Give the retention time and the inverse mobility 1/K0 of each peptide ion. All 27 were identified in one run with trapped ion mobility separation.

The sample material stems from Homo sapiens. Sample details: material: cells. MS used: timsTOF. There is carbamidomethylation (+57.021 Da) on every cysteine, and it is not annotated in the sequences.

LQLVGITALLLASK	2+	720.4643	87.6	1.010
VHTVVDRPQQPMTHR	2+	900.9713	8.4	1.151
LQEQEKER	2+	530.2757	6.0	0.870
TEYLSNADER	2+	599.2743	15.0	0.943
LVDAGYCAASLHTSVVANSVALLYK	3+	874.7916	71.0	1.149
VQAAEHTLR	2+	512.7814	7.3	0.887
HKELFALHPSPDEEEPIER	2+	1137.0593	33.8	1.247
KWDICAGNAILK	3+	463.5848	45.4	0.799
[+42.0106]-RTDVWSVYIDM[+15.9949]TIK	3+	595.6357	55.6	0.837
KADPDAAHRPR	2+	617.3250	3.5	0.897
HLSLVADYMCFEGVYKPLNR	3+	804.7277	66.9	1.019
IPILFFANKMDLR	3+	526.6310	76.9	0.839
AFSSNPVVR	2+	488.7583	21.0	0.842
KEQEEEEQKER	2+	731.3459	0.7	0.949
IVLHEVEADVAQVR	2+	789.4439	42.1	1.062
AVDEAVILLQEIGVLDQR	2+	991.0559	89.6	1.260
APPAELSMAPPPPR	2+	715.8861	38.4	1.001
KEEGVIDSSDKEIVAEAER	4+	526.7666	30.0	0.827
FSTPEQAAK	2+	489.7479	12.4	0.827
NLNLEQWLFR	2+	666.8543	81.8	0.937
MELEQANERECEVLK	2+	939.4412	29.2	1.154
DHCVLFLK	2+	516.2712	38.6	0.882
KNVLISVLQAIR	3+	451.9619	73.7	0.782
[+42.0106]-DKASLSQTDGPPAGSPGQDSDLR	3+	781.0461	30.2	1.024
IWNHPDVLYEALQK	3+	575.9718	56.0	0.814
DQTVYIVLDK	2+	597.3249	48.8	0.910
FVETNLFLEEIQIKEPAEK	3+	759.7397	72.6	0.985